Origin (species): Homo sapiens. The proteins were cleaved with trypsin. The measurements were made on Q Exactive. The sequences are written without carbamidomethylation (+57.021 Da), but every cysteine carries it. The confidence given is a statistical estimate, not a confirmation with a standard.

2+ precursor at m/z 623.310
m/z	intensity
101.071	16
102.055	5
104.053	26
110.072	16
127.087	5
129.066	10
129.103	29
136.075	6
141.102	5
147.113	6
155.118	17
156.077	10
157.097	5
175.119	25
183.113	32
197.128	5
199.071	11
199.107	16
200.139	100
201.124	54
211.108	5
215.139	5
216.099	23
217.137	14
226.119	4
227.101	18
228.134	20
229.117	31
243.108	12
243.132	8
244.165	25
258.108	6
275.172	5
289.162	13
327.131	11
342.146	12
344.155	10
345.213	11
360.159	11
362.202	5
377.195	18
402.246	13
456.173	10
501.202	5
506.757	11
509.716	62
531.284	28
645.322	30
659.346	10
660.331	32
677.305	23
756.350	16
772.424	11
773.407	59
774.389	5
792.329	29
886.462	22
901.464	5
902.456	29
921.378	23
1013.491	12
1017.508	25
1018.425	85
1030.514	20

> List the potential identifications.
EVMLQNGETPK
Certainty: near certain

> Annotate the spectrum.
* 101.071 = imm(Q)
* 102.055 = a1
* 104.053 = imm(M)
* 129.103 = y1-H2O
* 147.113 = y1
* 201.124 = a2
* 211.108 = b2-H2O
* 229.117 = b2
* 244.165 = y2
* 342.146 = b3-H2O
* 345.213 = y3
* 360.159 = b3
* 531.284 = y5
* 645.322 = y6
* 756.350 = y7-NH3
* 886.462 = y8
* 1017.508 = y9
Further peaks fit a co-eluting peptide: NIPEDNADMAR (2+), giving y1 175.119, b2 228.134, y3 377.195, y6 677.305, y7 792.329, y8 921.378, y9 1018.425